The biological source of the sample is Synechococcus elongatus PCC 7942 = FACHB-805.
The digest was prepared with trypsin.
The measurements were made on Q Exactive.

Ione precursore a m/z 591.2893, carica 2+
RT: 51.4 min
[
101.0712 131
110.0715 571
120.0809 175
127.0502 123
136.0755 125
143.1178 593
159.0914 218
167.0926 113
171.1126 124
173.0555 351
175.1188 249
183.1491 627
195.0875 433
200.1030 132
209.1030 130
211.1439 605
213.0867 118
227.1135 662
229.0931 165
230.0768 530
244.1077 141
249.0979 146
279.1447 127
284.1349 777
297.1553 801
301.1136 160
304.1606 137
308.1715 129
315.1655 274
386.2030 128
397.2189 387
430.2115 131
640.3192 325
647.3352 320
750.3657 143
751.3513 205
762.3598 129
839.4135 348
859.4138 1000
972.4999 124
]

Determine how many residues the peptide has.
12 amino acid residues.

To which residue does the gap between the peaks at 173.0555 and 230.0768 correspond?
The match is glycine (G): gap 57.0213, residue mass 57.0215.

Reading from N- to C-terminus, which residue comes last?
The residue is alanine (A).

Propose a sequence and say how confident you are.
GDGIAQGWLGHA (confidence 99%)

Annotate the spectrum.
227.11: y2+
284.13: y3+
397.22: y4+
640.32: y6+
839.41: y8+
173.06: b2+
230.08: b3+
209.10: y2-H2O+
751.35: y7-NH3+
308.17: internal-LGH
101.07: immonium Q
110.07: immonium H
159.09: immonium W

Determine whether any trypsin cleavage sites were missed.
Count: 0.

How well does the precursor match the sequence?
Taking 591.2885 as the calculated m/z, the error equals +1.3 ppm.

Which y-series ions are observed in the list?
y2, y3, y4, y6 and y8.

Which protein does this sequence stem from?
Photosystem II CP47 reaction center protein (psbB, P31094), residues 333 to 344.